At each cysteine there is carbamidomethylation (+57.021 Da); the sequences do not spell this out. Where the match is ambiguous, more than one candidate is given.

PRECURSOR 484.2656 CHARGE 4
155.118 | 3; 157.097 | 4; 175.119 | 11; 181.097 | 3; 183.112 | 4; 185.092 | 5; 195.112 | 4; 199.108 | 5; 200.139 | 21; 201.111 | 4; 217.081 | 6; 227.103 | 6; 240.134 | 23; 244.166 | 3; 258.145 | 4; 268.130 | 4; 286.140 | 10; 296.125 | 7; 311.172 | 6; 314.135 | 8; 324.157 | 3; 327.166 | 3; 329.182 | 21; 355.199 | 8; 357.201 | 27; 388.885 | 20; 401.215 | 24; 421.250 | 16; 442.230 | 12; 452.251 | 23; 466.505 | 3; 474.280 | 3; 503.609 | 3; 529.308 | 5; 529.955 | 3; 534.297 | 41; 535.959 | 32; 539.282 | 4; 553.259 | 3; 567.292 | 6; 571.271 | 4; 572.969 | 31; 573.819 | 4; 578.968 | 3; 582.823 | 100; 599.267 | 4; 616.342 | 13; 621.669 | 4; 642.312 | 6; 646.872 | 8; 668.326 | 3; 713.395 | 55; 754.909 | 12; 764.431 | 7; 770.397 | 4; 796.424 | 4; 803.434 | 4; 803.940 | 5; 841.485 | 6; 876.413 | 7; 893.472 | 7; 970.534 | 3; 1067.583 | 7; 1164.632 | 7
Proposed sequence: AKEPSEKPPEKPSKPER
Reliability: 99%
Other possibilities: -
Modified residues: none
Formula: C84H140N24O28
Calculated mass: 1933.0269 Da
Mass error: +3.3 ppm
Bond coverage: 14 of 16
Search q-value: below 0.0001
Protein match: Microtubule-associated protein 1A (Map1a, Q9QYR6)
Location: 363-379
Taxon: Mus musculus
Observed mass: 1933.033 Da
Order not fixed by the main ion series: S5-E6, P15-E16
Assigned peaks:
155.118 | 3 ?; 157.097 | 4 int(PS-CO); 175.119 | 11 y1; 181.097 | 3 ?; 183.112 | 4 b2-NH3; 185.092 | 5 int(PS); 195.112 | 4 int(PP); 199.108 | 5 int(EP-CO); 200.139 | 21 b2; 201.111 | 4 y3^2+; 217.081 | 6 int(SE); 227.103 | 6 int(EP); 240.134 | 23 int(KE-H2O); 244.166 | 3 ?; 258.145 | 4 int(KE); 268.130 | 4 ?; 286.140 | 10 ?; 296.125 | 7 int(EPS-H2O); 311.172 | 6 b3-H2O; 314.135 | 8 int(EPS); 324.157 | 3 int(PPE); 327.166 | 3 ?; 329.182 | 21 b3; 355.199 | 8 int(KEP); 357.201 | 27 y6^2+; 388.885 | 20 y10^3+; 401.215 | 24 y3; 421.250 | 16 y7^2+; 442.230 | 12 int(KEPS); 452.251 | 23 int(EKPP); 466.505 | 3 y16^4+; 474.280 | 3 ?; 503.609 | 3 y13^3+; 529.308 | 5 y4; 529.955 | 3 ?; 534.297 | 41 y9^2+; 535.959 | 32 y14^3+; 539.282 | 4 int(PSEKP); 553.259 | 3 ?; 567.292 | 6 ?; 571.271 | 4 ?; 572.969 | 31 ?; 573.819 | 4 y10-H2O^2+; 578.968 | 3 y15^3+; 582.823 | 100 y10^2+; 599.267 | 4 ?; 616.342 | 13 y5; 621.669 | 4 y16^3+; 642.312 | 6 b6; 646.872 | 8 y11^2+; 668.326 | 3 ?; 713.395 | 55 y6; 754.909 | 12 y13^2+; 764.431 | 7 ?; 770.397 | 4 b7; 796.424 | 4 ?; 803.434 | 4 y14^2+; 803.940 | 5 y14^2+ iso1; 841.485 | 6 y7; 876.413 | 7 ?; 893.472 | 7 ?; 970.534 | 3 y8; 1067.583 | 7 y9; 1164.632 | 7 y10

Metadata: The sample material stems from Mus musculus. Experimental condition: strain: C57; material: sensorimotor cortex homogenate; treatment: alpha-synuclein preformed fibrils; time: 3 months post-injection; extract: phosphopeptide enrichment (PolyMAC). Digestion was done with trypsin. Precursors were fragmented using HCD; instrument: Orbitrap Fusion Lumos.